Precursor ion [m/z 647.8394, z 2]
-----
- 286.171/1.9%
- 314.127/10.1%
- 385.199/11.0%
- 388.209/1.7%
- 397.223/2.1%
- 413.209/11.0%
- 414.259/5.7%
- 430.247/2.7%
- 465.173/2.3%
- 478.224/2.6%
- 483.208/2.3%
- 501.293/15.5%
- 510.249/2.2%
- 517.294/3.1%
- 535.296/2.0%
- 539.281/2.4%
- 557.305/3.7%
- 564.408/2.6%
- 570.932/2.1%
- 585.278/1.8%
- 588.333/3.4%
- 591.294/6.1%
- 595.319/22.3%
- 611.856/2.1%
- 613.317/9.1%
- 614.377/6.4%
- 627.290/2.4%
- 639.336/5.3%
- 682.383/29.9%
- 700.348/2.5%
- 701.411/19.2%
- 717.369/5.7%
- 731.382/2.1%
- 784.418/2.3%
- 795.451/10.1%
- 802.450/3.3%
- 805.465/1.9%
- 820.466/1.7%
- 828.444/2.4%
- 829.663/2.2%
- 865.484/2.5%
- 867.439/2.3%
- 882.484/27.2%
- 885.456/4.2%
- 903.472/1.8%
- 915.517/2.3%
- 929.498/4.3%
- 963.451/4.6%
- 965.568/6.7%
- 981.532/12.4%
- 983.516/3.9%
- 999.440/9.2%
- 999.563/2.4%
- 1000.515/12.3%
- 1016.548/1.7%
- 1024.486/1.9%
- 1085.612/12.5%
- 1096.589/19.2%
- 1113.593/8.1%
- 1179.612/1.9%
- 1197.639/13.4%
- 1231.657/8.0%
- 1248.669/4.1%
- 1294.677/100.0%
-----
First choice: PTDVSISKTALY - 0.99
Mods: none
Monoisotopic mass: 1293.6816 Da
Matched intensity: 66%
Cleavages seen: 11 of 11
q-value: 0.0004
Protein match: Transforming acidic coiled-coil-containing protein 2 (TACC2, O95359)
Residues: 2715-2726
Measured neutral mass: 1293.664 Da
Residues whose order the peaks leave open: none
Peak identities: y6 = 682.38, y7 = 795.45, y8 = 882.48, y9 = 981.53, y10 = 1096.59, y11 = 1197.64, b3 = 314.13, b4 = 413.21, b6 = 613.32, b7 = 700.35, b8 = 828.44, b9 = 929.50, b10 = 1000.52, b11 = 1113.59, b11 2+ = 557.31, y8-NH3 = 865.48, y11-H2O = 1179.61, b6-H2O = 595.32, b10-NH3 = 983.52, a11 = 1085.61, parent-NH3 2+ = 639.34, parent = 1294.68, int. TAL = 286.17

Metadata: Source organism: Homo sapiens. Recorded for this sample: material: pleural effusion cells; clinical group: epithelioid malignant pleural mesothelioma; extract: HLA class I peptides (W6/32 immunoprecipitation). The peptides were not produced by a protease digestion step. Which instrument? Bruker Daltonics timsTOF series.